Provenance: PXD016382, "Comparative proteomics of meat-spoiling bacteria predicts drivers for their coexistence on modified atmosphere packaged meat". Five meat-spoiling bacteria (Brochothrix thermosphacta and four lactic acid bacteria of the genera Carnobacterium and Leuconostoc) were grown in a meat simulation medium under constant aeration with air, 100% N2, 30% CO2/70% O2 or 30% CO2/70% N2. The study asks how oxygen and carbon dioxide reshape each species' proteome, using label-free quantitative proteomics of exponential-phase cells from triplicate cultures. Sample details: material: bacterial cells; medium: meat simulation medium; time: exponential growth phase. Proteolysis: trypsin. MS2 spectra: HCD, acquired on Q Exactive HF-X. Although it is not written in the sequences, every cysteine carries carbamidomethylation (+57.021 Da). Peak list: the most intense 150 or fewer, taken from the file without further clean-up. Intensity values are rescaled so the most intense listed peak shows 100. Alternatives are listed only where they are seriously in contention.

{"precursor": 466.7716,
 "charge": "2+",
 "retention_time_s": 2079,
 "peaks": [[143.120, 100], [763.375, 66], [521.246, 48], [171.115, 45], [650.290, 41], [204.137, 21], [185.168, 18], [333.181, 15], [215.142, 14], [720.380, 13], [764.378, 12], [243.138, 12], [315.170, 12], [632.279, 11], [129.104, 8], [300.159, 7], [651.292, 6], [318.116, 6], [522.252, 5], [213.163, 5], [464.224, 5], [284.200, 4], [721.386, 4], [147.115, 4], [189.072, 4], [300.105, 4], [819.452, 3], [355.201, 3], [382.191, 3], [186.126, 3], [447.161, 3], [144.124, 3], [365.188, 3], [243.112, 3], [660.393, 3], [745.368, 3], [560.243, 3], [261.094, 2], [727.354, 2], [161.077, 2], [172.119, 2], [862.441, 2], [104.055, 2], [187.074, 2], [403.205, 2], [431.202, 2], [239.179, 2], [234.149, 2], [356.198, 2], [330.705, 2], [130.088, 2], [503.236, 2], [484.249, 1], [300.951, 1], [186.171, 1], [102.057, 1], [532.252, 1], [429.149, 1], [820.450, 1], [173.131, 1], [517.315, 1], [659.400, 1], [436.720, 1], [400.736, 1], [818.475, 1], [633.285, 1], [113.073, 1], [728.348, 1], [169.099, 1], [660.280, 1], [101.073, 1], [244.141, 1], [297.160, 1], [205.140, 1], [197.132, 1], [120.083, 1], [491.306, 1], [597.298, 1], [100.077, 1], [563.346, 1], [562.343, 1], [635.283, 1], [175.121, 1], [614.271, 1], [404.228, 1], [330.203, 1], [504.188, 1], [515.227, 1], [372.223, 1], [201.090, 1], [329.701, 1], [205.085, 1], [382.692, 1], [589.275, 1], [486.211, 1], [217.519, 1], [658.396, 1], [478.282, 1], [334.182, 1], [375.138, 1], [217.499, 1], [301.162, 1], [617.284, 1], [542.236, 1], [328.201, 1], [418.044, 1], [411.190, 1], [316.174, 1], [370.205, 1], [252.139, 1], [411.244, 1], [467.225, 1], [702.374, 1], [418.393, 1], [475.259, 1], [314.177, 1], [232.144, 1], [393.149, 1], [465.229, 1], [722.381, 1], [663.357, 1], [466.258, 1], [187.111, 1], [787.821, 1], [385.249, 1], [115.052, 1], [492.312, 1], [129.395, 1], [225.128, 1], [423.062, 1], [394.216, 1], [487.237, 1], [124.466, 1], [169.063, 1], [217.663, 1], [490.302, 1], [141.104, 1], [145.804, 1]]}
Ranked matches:
1. IVGGQIMSK	80%
2. IVGGQLMSK	10%
The sequence fits with Ile and with Leu.
Measured neutral mass: 931.529 Da
Explained peaks under the best match: imm(Q) 101.07; imm(M) 104.06; y1-H2O 129.10; y1-NH3 130.09; y1 147.12; a2 185.17; a2 isotope 186.17; b2 213.16; y2 234.15; y3 365.19; y6 663.36; y7-H2O 702.37; y7 720.38; y7 isotope 721.39; y8 819.45; y8 isotope 820.45
Apparently also in the isolation window: AVLEGMEGK/2 at m/z 467.25, with b2 171.12; y2 204.14; b3 284.20; y3 333.18; y4 464.22; y5 521.25; y6 650.29; y7 763.38; y8 862.44